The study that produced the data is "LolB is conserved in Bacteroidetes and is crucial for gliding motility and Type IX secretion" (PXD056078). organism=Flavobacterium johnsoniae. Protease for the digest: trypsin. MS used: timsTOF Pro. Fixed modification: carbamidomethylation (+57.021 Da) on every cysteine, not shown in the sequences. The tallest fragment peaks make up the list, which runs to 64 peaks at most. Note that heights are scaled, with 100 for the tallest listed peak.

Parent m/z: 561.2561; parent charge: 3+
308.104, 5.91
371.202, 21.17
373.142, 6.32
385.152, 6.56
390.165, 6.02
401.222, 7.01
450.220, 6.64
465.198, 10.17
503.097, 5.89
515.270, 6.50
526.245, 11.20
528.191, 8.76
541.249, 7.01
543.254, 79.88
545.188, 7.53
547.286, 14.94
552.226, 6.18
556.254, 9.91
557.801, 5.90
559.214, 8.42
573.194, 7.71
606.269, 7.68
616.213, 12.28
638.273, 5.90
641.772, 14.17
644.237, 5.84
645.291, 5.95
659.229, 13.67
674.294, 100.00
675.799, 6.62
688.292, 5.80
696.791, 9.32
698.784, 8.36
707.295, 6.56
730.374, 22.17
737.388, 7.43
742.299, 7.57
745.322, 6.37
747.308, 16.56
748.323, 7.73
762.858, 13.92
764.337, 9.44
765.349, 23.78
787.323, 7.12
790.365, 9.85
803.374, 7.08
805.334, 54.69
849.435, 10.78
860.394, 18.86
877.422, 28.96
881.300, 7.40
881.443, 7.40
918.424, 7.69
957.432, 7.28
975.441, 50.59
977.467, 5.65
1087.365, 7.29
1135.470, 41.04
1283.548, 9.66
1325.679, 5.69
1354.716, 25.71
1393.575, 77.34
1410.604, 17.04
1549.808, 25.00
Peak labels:
y6: 674.294
y5: 543.254
y12-NH3: 1393.575
y7: 805.334
y9: 975.441
y10: 1135.470
b8: 877.422
y3: 371.202
b8-NH3: 860.394
y12: 1410.604
b7-NH3: 747.308
b5: 547.286
y11++: 641.772
a8: 849.435
b7: 764.337
y12-H2O++: 696.791
y8: 918.424
y9-H2O: 957.432
y7-H2O: 787.323
int. FC: 308.104
Best match: TGLQFCGLMMGDHSK
Match probability: 0.99
Theoretical neutral mass: 1680.7422 Da
Mass error: +2.5 ppm
Explained intensity: 59%
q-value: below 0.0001
Residues the ladder does not order: T1-L3, G11-D12, H13-K15